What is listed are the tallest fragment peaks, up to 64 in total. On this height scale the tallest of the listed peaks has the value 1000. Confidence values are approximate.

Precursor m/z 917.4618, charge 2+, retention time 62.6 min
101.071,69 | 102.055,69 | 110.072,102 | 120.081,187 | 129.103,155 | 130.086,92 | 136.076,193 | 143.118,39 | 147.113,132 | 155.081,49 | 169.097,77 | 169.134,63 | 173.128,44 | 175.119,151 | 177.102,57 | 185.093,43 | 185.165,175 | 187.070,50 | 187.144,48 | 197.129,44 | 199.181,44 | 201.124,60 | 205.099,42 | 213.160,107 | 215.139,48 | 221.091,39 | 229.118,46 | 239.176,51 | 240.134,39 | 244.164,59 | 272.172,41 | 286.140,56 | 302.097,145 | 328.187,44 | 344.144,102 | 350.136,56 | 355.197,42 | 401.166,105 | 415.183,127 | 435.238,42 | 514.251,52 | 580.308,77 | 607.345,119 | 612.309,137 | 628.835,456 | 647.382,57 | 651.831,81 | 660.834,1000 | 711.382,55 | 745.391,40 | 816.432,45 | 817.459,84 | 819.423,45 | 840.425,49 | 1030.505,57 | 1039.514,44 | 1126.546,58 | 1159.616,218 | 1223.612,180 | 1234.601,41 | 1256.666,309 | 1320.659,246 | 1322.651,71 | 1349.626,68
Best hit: VLDDAPPGTQEYIM[Oxidation]LR
Match confidence: 0.90
Modified residues: oxidation on M14 | Calculated mass: 1832.8979 Da | Precursor error: +6.1 ppm | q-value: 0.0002
Peaks accounted for: imm(Q) 101.071 | imm(E) 102.055 | imm(Y) 136.076 | y(1)+ 175.119 | a(2)+ 185.165 | b(2)+ 213.160 | int(DDA) 302.097 | b(3)+ 328.187 | int(LDD) 344.144 | int(LDDA) 415.183 | y(3)+ 435.238 | b(5)+ 514.251 | y(10)-CH4SO++ 580.308 | y(10)++ 612.309 | y(11)-CH4SO++ 628.835 | y(11)-H2O++ 651.831 | y(11)++ 660.834 | y(5)+ 711.382 | y(6)+ 840.425 | y(9)+ 1126.546 | y(10)-CH4SO+ 1159.616 | y(10)+ 1223.612 | y(11)-CH4SO+ 1256.666 | y(11)+ 1320.659

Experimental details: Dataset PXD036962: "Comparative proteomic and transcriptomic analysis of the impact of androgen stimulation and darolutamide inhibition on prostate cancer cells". Sample organism: Homo sapiens. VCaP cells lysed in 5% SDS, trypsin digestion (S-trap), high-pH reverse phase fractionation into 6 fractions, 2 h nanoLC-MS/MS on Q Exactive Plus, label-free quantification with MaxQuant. Digestion enzyme: trypsin. Which instrument and fragmentation? Q Exactive Plus and HCD.